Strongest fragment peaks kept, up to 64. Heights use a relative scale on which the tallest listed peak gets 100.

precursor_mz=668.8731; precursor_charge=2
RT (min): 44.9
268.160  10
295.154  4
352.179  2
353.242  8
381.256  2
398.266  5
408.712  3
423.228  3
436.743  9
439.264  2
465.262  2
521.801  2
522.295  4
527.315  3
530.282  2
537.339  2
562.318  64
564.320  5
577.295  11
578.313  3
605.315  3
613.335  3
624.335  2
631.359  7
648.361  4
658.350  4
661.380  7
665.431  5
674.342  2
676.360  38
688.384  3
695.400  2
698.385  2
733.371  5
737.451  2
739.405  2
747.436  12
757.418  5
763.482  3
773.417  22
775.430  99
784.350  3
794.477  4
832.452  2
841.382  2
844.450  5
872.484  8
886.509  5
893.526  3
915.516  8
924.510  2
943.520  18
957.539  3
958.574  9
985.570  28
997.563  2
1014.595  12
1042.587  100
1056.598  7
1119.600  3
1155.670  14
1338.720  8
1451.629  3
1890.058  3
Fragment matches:
ion	m/z
internal PLG	268.160
y3	352.179
b8²⁺	436.743
y4	465.262
b10²⁺	521.801
y5	562.318
b5	577.295
a6	648.361
b6-H2O	658.350
y6	661.380
b6	676.360
a7	747.436
b7-H2O	757.418
b7	775.430
b8	872.484
b9	985.570
a10	1014.595
b10	1042.587
b11	1155.670
Proposed sequence: FTEKAVVPLGLY
Est. probability: 99%
Theoretical neutral mass: 1335.7438 Da
Intensity explained: 68%
Cleavages seen: 7 of 11
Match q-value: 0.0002
From protein: Translocator protein (TSPO, P30536)
Residues: 74-85
Protein's organism: Homo sapiens
Precursor neutral mass: 1335.732 Da
Stretches of unproven order: F1-A5

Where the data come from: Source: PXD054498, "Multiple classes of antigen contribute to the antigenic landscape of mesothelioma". Species: Homo sapiens. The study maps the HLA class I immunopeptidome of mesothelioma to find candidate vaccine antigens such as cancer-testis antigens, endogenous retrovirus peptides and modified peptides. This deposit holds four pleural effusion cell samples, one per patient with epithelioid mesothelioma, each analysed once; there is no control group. Recorded for this sample: material: pleural effusion cells; clinical group: epithelioid malignant pleural mesothelioma; extract: HLA class I peptides (W6/32 immunoprecipitation). Which protease was used? None; the peptides were measured undigested. The instrument used was Bruker Daltonics timsTOF series.